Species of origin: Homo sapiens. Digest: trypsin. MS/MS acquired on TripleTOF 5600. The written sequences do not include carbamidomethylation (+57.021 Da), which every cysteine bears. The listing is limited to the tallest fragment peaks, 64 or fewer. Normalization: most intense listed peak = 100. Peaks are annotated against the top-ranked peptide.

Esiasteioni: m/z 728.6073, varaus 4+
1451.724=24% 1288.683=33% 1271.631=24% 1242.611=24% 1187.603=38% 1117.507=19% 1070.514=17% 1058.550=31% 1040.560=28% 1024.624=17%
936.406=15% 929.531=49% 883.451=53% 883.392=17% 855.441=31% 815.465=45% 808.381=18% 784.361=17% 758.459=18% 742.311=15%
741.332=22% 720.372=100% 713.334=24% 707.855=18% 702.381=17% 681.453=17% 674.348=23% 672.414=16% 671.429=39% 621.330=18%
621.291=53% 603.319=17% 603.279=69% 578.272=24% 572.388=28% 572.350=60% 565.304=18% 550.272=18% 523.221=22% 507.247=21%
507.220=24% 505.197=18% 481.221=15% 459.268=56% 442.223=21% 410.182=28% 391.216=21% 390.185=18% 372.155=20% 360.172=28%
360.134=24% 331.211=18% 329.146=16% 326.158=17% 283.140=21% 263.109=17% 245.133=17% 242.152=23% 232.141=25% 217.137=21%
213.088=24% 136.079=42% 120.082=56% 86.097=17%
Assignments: 232.14 y2 +GR, 331.21 y3 +V, 459.27 y4 +Q, 572.35 y5 +L, 671.43 y6 +V, 758.46 y7 +S, 815.47 y8 +G, 929.53 y9 +N, 1058.55 y10 +E, 1187.60 y11 +E, 1451.72 y13 +YT, 391.22 b4, 621.29 b6 +ET, 720.37 b7 +V, 883.45 b8 +Y, 442.22 b8^2, 1040.56 y10-H2O, 1271.63 y12-NH3, 603.28 b6-H2O, 855.44 a8, 242.15 internal LQ, 523.22 internal YPFD, 741.33 internal PFDFAY, 86.10 immonium L/I, 120.08 immonium F, 136.08 immonium Y
Peptide: HVGPETVYPFDFAYTEENGSVLQVGR
Reliability: almost certain
Not ruled out: none found
Modifications: none
Molecular formula: C132H191N33O42
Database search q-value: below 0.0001
Protein's organism: Homo sapiens
Precursor neutral mass: 2910.400 Da